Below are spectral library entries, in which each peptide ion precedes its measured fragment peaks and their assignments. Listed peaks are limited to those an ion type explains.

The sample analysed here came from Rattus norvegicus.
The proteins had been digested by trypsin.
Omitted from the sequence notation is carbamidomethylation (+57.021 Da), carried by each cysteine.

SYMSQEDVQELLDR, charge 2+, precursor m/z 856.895
[101.071,9] (imm Q)
[104.053,27] (imm M)
[136.076,21] (imm Y)
[175.119,39] (y1)
[216.098,11] (int SQ)
[223.108,100] (a2)
[251.103,43] (b2)
[290.146,13] (y2)
[371.192,15] (int QEL)
[403.229,10] (y3)
[516.312,12] (y4)
[645.356,9] (y5)
[773.414,19] (y6)
[872.480,22] (y7)
[987.508,22] (y8)
[1116.545,15] (y9)
[1331.642,21] (y11)
Confidence: 99%

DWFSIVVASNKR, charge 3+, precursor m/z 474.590
[120.081,100] (imm F)
[159.092,56] (imm W)
[173.129,50] (int SI-CO)
[175.119,37] (y1)
[183.113,13] (int SI-H2O)
[185.165,12] (int IV-CO)
[201.124,30] (int SI)
[207.113,13] (int FS-CO)
[213.160,7] (int IV)
[235.108,18] (int FS)
[274.119,82] (a2)
[284.103,16] (b2-H2O)
[300.192,10] (int SIV)
[302.114,18] (b2)
[303.214,31] (y2)
[504.289,18] (y4)
[575.327,48] (y5)
[674.395,53] (y6)
[773.463,40] (y7)
[886.546,6] (y8)
Confidence: 99%